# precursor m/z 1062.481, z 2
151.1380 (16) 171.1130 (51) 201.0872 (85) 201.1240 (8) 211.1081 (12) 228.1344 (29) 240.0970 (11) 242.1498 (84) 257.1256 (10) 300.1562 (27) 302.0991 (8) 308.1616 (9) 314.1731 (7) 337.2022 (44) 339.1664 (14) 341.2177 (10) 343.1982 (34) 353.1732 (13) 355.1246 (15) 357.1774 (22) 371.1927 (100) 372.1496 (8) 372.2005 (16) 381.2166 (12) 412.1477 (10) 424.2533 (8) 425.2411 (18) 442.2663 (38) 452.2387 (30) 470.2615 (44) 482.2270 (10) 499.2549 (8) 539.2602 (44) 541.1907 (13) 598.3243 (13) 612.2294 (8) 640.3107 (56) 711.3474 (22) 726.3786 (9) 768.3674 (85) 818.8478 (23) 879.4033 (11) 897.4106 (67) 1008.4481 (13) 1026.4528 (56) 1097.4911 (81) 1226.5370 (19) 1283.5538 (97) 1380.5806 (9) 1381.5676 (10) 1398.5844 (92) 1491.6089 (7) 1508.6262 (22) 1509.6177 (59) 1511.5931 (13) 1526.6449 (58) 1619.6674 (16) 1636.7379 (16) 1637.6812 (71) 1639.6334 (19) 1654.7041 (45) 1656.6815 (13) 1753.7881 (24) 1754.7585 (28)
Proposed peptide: GLAEVQQDGEAEEGATSDGEK[Label:2H(4)] - 0.99
PTMs: a SILAC label on K21; Molecular formula: C84H130[2H]4N24O40; Matched intensity: 82%; Backbone bonds with an ion: 17 of 20; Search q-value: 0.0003; Observed mass: 2122.947 Da; Order not fixed by the main ion series: G1-L2, S17-D18, G19-E20
Fragment matches: 151.1380 y1 | 171.1130 b2 | 201.0872 internal AE | 228.1344 internal VQ | 242.1498 b3 | 257.1256 internal QQ | 300.1562 internal AEV | 302.0991 internal DGE | 314.1731 internal LAE | 337.2022 y3 | 339.1664 internal EVQ-H2O | 343.1982 a4 | 357.1774 internal EVQ | 371.1927 b4 | 372.1496 internal QQD | 442.2663 a5 | 470.2615 b5 | 539.2602 y5 | 598.3243 b6 | 640.3107 y6 | 711.3474 y7 | 726.3786 b7 | 768.3674 y8 | 818.8478 y16-H2O(2+) | 879.4033 y9-H2O | 897.4106 y9 | 1008.4481 y10-H2O | 1026.4528 y10 | 1097.4911 y11 | 1226.5370 y12 | 1283.5538 y13 | 1380.5806 y14-H2O | 1381.5676 y14-NH3 | 1398.5844 y14 | 1508.6262 y15-H2O | 1509.6177 y15-NH3 | 1526.6449 y15 | 1637.6812 y16-NH3 | 1654.7041 y16

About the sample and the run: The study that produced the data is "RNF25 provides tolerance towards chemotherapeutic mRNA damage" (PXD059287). Organism of origin: Homo sapiens. The study asks how cells tolerate RNA damage caused by the chemotherapeutic nucleoside analogue azacytidine, and identifies RNF25 as a resistance factor and GCN1/GCN2 as mediators of the integrated stress response. Triple-SILAC-labelled HAP1 cells of different genotypes (control AAVS, RNF25, GCN1 or GCN2 knockout) were treated with cytidine or azacytidine for 4 hours. Labels were pooled, and ubiquitylome (diGly) and phosphoproteome enrichments were analysed. Sample conditions: strain: HAP1; material: cells; dose: 5 µM; time: 4 hours; extract: diGly (ubiquitin remnant) peptide enrichment. The proteins were cleaved with trypsin. Run on Q Exactive Plus, fragmented with HCD.